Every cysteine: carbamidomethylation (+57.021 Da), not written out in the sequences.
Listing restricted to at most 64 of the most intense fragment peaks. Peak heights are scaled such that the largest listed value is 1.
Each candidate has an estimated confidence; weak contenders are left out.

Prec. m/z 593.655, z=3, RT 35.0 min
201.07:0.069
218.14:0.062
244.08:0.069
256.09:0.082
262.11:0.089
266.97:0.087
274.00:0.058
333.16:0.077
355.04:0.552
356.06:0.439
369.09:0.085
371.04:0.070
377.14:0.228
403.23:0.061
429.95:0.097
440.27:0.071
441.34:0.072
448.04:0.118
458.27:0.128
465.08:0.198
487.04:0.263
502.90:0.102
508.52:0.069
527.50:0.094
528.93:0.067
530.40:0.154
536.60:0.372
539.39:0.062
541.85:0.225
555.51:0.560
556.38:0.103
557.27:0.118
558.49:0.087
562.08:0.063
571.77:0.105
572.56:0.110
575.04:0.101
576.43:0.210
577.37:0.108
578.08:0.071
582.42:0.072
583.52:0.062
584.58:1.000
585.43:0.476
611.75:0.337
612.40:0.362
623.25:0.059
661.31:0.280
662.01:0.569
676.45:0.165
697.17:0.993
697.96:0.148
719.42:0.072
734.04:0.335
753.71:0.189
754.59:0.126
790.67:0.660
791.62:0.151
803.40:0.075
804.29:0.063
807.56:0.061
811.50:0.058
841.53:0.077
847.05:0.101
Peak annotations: 429.95 -> y8++; 487.04 -> y9++ +N; 555.51 -> y10++ +H; 611.75 -> y11++ +L; 661.31 -> y12++ +V; 697.17 -> y13++ +A; 465.08 -> y13+++; 536.60 -> y15+++ +TL; 458.27 -> b5+; 557.27 -> b6+ +V; 807.56 -> b8+ +LH; 369.09 -> b4-H2O+; 440.27 -> b5-H2O+; 256.09 -> b3-H2O+ or y2-H2O+; 502.90 -> y14+++ or b15+++; 753.71 -> y14++ or b15++
Proposed peptide: GDTLAVLHNQAGDRGVR (99%)
PTMs: none; Theoretical neutral mass: 1777.9183 Da; Explained intensity: 32%; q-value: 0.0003; Precursor neutral mass: 1777.943 Da

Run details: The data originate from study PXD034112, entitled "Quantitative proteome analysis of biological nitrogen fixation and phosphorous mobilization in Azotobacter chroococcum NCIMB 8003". Sample conditions: organism: Azotobacter chroococcum; strain: NCIMB 8003; material: cells. For digestion, trypsin was used. MS/MS on Orbitrap Fusion, fragmentation by CID. Fragment m/z values are accurate only to about 0.5.